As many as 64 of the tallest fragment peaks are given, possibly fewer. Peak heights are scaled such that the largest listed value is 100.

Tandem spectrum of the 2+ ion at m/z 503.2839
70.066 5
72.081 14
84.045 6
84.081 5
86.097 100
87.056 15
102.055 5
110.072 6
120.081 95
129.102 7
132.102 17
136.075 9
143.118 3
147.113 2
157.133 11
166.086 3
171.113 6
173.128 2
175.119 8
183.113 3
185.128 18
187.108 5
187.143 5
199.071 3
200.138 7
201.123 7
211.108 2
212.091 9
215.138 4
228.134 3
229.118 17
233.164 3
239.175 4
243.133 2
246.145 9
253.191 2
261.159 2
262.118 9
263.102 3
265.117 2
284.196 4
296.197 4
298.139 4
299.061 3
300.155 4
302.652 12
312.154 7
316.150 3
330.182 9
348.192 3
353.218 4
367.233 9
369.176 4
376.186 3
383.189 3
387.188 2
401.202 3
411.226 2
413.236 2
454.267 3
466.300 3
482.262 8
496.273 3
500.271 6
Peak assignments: 72.081 immonium V; 84.045 immonium E-H2O; 86.097 immonium L/I; 87.056 immonium N; 102.055 immonium E; 120.081 immonium F; 132.102 y1; 143.118 int. AV-CO; 157.133 a2; 171.113 int. AV; 173.128 int. SL-CO; 183.113 int. SL-H2O; 185.128 b2; 201.123 int. SL; 228.134 y2-H2O; 229.118 y2-NH3; 233.164 int. LF-CO; 246.145 y2; 261.159 int. LF; 262.118 int. FN; 284.196 b3; 298.139 int. VES-H2O; 300.155 int. AVE; 316.150 int. VES; 330.182 int. SLF-H2O; 348.192 int. SLF; 376.186 y3-NH3; 387.188 int. AVES; 413.236 b4; 482.262 b5-H2O; 500.271 b5
Likeliest peptide: IAVESLFNL
Match probability: 99%
Other contenders: none close
Elemental formula: C47H76N10O14; Error: -1.0 ppm; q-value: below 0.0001; Protein: Proteasomal ATPase associated factor 1 (EmuJ_001114000, A0A068YMI7); Location: 496-504; Organism: Echinococcus multilocularis; Measured neutral mass: 1004.553 Da

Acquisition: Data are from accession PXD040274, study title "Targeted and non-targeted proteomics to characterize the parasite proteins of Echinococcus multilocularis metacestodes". The sample was prepared from Echinococcus multilocularis. Sample conditions: material: metacestode vesicle tissue; method: nanoLC C18, Q Exactive, data-dependent label-free. Enzymatic digestion was performed using trypsin. Fragmented using HCD.